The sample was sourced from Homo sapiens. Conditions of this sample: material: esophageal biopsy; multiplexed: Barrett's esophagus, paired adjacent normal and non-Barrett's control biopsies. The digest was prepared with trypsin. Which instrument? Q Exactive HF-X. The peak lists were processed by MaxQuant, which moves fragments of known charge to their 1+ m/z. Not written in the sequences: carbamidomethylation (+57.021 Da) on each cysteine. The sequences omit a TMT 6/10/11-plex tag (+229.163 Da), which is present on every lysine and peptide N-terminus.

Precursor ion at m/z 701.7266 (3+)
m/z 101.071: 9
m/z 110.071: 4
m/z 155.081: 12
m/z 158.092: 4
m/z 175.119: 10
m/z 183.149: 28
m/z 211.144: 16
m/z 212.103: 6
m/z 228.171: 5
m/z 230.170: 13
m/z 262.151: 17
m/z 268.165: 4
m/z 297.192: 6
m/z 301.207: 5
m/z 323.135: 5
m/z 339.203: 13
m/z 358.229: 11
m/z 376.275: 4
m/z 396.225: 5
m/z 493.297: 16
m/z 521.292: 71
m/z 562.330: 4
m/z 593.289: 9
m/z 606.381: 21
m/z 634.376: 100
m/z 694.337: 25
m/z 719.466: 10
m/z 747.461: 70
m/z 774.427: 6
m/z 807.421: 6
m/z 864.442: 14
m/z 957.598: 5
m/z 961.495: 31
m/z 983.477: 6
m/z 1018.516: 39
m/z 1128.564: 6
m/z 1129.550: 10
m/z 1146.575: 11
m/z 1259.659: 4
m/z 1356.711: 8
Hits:
* AGYIIPLQGPGLTTTESR [confident, 99%]
Chemical formula: C91[13C]4H156N23[15N]O29; Monoisotopic mass: 2102.1575 Da; Precursor mass error: +0.2 ppm; Matched intensity: 94%; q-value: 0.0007; Taxon: Homo sapiens; Precursor neutral mass: 2102.158 Da
Peak annotations: 634.376 -> b4, 521.292 -> b3, 747.461 -> b5, 1018.516 -> y10, 961.495 -> y9, 183.149 -> internal IP-CO, 694.337 -> y6, 606.381 -> a4, 262.151 -> y2, 211.144 -> internal IP, 493.297 -> a3, 864.442 -> y8, 339.203 -> internal PLQ, 230.170 -> intact tag, 155.081 -> internal GP, 1146.575 -> y11, 358.229 -> b2, 1129.550 -> y11-NH3, 719.466 -> a5, 175.119 -> y1, 593.289 -> y5, 101.071 -> imm. Q, 1356.711 -> y13, 212.103 -> internal GPG, 1128.564 -> y11-H2O, 807.421 -> y7, 301.207 -> b1, 957.598 -> b7, 396.225 -> internal PLQG, 268.165 -> internal PGL, 158.092 -> y1-NH3, 1259.659 -> y12